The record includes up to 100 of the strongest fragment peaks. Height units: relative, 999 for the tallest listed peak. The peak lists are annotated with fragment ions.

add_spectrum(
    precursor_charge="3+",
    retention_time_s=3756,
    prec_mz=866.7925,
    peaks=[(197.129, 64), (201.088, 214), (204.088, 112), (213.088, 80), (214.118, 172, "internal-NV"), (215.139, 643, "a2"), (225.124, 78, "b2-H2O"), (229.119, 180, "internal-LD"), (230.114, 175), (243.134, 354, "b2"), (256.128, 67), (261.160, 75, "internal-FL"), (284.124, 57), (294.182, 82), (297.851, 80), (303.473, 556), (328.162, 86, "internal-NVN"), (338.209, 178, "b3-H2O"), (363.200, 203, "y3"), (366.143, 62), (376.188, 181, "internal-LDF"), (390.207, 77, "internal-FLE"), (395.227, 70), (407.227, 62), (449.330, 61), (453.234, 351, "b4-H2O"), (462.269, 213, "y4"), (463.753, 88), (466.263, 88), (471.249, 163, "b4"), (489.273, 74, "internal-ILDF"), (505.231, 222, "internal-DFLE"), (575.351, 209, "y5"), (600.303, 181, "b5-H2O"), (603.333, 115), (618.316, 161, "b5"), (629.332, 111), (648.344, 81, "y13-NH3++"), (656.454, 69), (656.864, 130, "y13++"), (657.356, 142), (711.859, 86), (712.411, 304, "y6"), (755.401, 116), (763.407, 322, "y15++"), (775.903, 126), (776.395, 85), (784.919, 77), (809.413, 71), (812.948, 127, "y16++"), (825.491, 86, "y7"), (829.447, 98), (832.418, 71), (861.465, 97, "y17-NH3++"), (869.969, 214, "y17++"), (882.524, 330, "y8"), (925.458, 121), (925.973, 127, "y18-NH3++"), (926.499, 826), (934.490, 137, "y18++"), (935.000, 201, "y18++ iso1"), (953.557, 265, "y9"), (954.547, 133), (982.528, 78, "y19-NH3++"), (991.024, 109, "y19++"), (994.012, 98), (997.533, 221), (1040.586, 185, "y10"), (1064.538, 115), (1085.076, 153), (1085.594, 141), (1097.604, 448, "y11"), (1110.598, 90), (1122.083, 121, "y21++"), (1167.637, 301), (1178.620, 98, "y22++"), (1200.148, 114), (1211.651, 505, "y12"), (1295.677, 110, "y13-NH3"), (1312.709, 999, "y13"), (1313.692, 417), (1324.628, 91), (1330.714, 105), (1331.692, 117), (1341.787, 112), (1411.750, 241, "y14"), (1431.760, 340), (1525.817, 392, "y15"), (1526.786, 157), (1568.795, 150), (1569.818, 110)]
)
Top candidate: EILDFLENVNVTNGSAGIHLVTSR
ID confidence: near certain, 99%
Molecular formula: C113H184N32O38 | Theoretical neutral mass: 2597.3449 Da | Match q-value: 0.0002 | From protein: Glorund, isoform D (glo, A0ACD4DAT6) | Residues: 64-87 | Organism: Drosophila melanogaster | Order taken from the database: E1-I2, T22-R24

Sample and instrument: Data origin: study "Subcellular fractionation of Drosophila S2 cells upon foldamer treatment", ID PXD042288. The sample under study is from Drosophila melanogaster. Cells were separated with a subcellular protein fractionation kit with an adapted MNase step, then digested by iST with SP3. Peptides were run on nanoLC C18 with a 50-min gradient and DDA on a Q Exactive HF or Orbitrap Exploris 480. Sample details: material: cultured cells; medium: Schneider's Drosophila medium; time: 48 h. Digestion was done with trypsin. Measured on Q Exactive HF (HCD).